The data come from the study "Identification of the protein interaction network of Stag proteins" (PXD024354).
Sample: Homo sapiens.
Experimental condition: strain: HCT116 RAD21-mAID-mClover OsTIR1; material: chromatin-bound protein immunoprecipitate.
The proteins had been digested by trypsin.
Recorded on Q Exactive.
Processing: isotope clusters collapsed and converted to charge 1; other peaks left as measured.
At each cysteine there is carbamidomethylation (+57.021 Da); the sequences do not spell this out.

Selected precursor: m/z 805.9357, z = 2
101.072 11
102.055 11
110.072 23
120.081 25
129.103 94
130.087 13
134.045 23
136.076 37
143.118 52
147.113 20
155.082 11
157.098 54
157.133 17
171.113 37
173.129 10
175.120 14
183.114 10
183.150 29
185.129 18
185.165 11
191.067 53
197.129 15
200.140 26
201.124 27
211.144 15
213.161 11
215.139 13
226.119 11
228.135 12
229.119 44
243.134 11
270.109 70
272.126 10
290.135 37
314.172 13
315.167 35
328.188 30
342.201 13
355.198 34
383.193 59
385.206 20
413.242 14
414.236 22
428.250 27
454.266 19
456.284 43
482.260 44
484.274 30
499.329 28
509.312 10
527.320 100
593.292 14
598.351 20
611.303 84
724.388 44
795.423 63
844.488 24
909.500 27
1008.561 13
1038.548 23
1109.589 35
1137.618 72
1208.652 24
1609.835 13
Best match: AKDIVPGDIVEIAVGD
Probability correct: 0.98
Lower-ranked matches: n/a
Molecular formula: C71H119N17O25 | Precursor error: +0.3 ppm | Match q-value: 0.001 | From protein: Sarcoplasmic/endoplasmic reticulum calcium ATPase 2 (ATP2A2, P16615) | Location: 142-157 | Neutral mass: 1609.857 Da
Fragment ions: 102.055 -> imm(E) | 134.045 -> y(1) | 183.114 -> b(2)-NH3 | 191.067 -> y(2) | 200.140 -> b(2) | 228.135 -> int. AVG | 270.109 -> int. PGD | 272.126 -> y(3)-H2O | 290.135 -> y(3) | 314.172 -> int. EIA | 315.167 -> b(3) | 328.188 -> int. DIV | 342.201 -> int. IVE | 383.193 -> int. PGDI | 385.206 -> int. GDIV | 413.242 -> int. VEIA | 428.250 -> b(4) | 456.284 -> int. KDIV | 482.260 -> int. PGDIV | 499.329 -> a(5) | 509.312 -> b(5)-H2O | 527.320 -> b(5) | 611.303 -> int. PGDIVE | 909.500 -> b(9) | 1137.618 -> b(11)